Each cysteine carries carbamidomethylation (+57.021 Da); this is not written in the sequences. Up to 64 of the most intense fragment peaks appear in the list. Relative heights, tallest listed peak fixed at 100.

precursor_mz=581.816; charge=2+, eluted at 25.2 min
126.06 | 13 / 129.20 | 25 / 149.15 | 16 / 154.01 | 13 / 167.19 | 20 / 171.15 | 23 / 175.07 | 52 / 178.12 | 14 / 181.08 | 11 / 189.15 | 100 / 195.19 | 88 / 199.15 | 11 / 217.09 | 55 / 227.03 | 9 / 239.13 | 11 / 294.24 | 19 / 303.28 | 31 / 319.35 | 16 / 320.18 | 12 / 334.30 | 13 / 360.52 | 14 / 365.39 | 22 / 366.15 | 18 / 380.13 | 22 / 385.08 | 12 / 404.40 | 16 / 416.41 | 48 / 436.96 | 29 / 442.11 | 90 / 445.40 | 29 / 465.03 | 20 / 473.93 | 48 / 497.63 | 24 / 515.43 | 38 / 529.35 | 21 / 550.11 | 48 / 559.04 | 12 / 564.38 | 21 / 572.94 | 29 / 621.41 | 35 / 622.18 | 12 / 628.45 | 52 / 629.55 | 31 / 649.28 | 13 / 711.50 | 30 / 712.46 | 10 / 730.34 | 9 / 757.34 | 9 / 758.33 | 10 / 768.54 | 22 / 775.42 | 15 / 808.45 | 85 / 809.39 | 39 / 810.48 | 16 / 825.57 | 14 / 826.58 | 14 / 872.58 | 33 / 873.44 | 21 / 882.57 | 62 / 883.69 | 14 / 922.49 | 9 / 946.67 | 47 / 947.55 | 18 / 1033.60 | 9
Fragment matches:
y1	175.07
a2	189.15
b2-H2O	199.15
b2	217.09
y2	303.28
y3	416.41
y8++	445.40
y9++	473.93
y4	515.43
parent-H2O++	572.94
y5	628.45
y6	775.42
y9	946.67
y9 isotope	947.55
Sequence: SEGGGM(+15.99)LVLKR
Confidence: very high, 99%
Modified residues: oxidation on M6; Theoretical neutral mass: 1161.6176 Da; Precursor neutral mass: 1161.617 Da

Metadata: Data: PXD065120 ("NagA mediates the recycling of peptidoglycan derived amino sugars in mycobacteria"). The sample was sourced from Mycolicibacterium smegmatis. Recorded for this sample: material: whole cells; medium: Middlebrook 7H9; time: mid-exponential phase (OD600 0.8); genotype: wild type. Proteins were cut into peptides with trypsin. Mass spectrometer: Orbitrap Fusion. Fragments were measured at unit resolution, so match them within 0.5 m/z.